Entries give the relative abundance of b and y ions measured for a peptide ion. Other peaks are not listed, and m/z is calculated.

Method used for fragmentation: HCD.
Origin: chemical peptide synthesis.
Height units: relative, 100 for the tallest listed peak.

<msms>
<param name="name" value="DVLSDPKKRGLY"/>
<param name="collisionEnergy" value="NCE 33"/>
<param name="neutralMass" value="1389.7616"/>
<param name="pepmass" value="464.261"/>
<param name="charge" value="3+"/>
<peak_list>
  <Peak mz="182.0812" h="2" ann="y1"/>
  <Peak mz="215.1026" h="16" ann="b2"/>
  <Peak mz="295.1652" h="1" ann="y2"/>
  <Peak mz="328.1867" h="1" ann="b3"/>
  <Peak mz="352.1867" h="1" ann="y3"/>
  <Peak mz="382.7425" h="3" ann="y6²⁺"/>
  <Peak mz="415.2187" h="1" ann="b4"/>
  <Peak mz="431.2689" h="100" ann="y7²⁺"/>
  <Peak mz="488.7823" h="5" ann="y8²⁺"/>
  <Peak mz="508.2878" h="2" ann="y4"/>
  <Peak mz="532.2984" h="20" ann="y9²⁺"/>
  <Peak mz="588.8404" h="68" ann="y10²⁺"/>
  <Peak mz="636.3828" h="7" ann="y5"/>
  <Peak mz="638.3746" h="1" ann="y11²⁺"/>
  <Peak mz="764.4777" h="3" ann="y6"/>
  <Peak mz="861.5305" h="7" ann="y7"/>
  <Peak mz="976.5574" h="1" ann="y8"/>
  <Peak mz="1063.5895" h="1" ann="y9"/>
</peak_list>
</msms>

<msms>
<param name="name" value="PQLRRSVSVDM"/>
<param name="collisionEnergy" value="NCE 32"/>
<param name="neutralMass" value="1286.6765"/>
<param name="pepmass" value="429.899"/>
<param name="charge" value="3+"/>
<peak_list>
  <Peak mz="150.0583" h="33" ann="y1"/>
  <Peak mz="226.1186" h="4" ann="b2"/>
  <Peak mz="265.0853" h="10" ann="y2"/>
  <Peak mz="326.2061" h="2" ann="b5²⁺"/>
  <Peak mz="369.7221" h="2" ann="b6²⁺"/>
  <Peak mz="419.2563" h="3" ann="b7²⁺"/>
  <Peak mz="462.7723" h="43" ann="b8²⁺"/>
  <Peak mz="495.3038" h="2" ann="b4"/>
  <Peak mz="512.3065" h="15" ann="b9²⁺"/>
  <Peak mz="531.7899" h="2" ann="y9²⁺"/>
  <Peak mz="569.8200" h="100" ann="b10²⁺"/>
  <Peak mz="595.8192" h="3" ann="y10²⁺"/>
  <Peak mz="924.5374" h="1" ann="b8"/>
</peak_list>
</msms>

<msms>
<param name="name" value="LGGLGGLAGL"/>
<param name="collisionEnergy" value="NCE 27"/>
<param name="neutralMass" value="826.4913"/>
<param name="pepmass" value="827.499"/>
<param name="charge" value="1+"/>
<peak_list>
  <Peak mz="132.1019" h="1" ann="y1"/>
  <Peak mz="171.1128" h="2" ann="b2"/>
  <Peak mz="189.1234" h="2" ann="y2"/>
  <Peak mz="228.1343" h="13" ann="b3"/>
  <Peak mz="260.1605" h="13" ann="y3"/>
  <Peak mz="341.2183" h="12" ann="b4"/>
  <Peak mz="373.2445" h="7" ann="y4"/>
  <Peak mz="398.2398" h="17" ann="b5"/>
  <Peak mz="430.2660" h="14" ann="y5"/>
  <Peak mz="455.2613" h="68" ann="b6"/>
  <Peak mz="487.2875" h="32" ann="y6"/>
  <Peak mz="568.3453" h="82" ann="b7"/>
  <Peak mz="600.3715" h="9" ann="y7"/>
  <Peak mz="639.3824" h="100" ann="b8"/>
  <Peak mz="657.3930" h="23" ann="y8"/>
  <Peak mz="696.4039" h="29" ann="b9"/>
  <Peak mz="714.4145" h="14" ann="y9"/>
</peak_list>
</msms>